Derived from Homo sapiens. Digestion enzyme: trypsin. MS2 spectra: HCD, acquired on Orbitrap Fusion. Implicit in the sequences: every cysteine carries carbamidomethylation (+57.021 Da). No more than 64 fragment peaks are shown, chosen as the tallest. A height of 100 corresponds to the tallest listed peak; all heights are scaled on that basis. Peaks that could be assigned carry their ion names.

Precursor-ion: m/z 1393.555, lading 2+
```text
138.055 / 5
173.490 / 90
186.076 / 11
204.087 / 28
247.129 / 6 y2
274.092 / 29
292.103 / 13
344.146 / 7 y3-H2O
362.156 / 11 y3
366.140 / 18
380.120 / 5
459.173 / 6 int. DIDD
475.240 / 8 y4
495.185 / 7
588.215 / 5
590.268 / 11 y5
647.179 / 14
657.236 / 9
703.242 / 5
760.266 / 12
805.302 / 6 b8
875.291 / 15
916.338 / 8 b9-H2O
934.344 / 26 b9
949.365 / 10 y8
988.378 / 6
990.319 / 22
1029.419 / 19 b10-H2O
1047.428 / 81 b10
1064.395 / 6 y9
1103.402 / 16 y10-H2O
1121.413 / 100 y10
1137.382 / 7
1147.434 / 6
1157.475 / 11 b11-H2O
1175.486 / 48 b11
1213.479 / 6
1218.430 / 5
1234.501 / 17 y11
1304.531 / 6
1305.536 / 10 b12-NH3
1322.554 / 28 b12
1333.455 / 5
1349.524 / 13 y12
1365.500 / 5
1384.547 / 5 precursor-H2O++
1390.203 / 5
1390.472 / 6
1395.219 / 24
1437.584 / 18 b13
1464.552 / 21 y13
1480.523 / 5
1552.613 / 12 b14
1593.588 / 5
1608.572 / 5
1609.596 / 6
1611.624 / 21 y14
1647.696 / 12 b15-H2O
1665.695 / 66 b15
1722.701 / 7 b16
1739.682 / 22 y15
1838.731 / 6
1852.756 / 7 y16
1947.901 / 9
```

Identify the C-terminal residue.
Leucine or isoleucine (L/I)

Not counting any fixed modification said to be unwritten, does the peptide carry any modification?
No modification to report.

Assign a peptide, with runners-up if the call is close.
TFGPGDDDEIQFDDIGDDDEDIDDI, high